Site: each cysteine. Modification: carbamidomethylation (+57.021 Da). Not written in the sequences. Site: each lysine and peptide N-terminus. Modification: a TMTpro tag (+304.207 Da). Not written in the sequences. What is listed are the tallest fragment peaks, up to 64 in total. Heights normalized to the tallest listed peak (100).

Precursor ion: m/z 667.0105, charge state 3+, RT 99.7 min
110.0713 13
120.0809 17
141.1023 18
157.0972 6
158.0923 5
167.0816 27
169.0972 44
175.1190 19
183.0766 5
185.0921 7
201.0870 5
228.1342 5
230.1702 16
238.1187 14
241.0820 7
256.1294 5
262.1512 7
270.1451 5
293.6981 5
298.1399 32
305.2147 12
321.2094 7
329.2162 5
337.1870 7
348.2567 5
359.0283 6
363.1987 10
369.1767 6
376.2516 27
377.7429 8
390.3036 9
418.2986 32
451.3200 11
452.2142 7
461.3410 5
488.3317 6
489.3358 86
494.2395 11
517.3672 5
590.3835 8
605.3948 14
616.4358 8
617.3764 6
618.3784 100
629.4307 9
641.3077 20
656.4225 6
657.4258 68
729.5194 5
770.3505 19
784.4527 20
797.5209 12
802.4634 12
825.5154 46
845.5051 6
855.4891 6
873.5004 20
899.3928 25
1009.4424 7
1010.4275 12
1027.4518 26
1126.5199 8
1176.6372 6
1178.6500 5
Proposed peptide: ALEPSAVQEEFMTSR
Match confidence: 0.99
Other possibilities: n/a
Elemental formula: C80[13C]7H140N20[15N]2O29S; Mass error: +2.2 ppm; Matched intensity: 56%; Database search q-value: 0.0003
Matched peaks:
* 120.0809 = F immonium
* 157.0972 = internal PS-CO
* 158.0923 = y1-NH3
* 167.0816 = internal PS-H2O
* 175.1190 = y1
* 185.0921 = internal PS
* 228.1342 = internal VQ
* 238.1187 = internal PSA-H2O
* 256.1294 = internal PSA
* 262.1512 = y2
* 305.2147 = whole tag
* 348.2567 = a1
* 363.1987 = y3
* 376.2516 = b1
* 461.3410 = a2
* 489.3358 = b2
* 494.2395 = y4
* 590.3835 = a3
* 618.3784 = b3
* 641.3077 = y5
* 770.3505 = y6
* 784.4527 = b5-H2O
* 802.4634 = b5
* 845.5051 = a6
* 855.4891 = b6-H2O
* 873.5004 = b6
* 899.3928 = y7
* 1009.4424 = y8-H2O
* 1010.4275 = y8-NH3
* 1027.4518 = y8
* 1126.5199 = y9

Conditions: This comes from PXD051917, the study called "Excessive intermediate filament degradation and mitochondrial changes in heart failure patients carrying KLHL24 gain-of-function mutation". The sample analysed here came from Homo sapiens. Peptides were produced with trypsin as the protease. Setup: Orbitrap Exploris 480, HCD.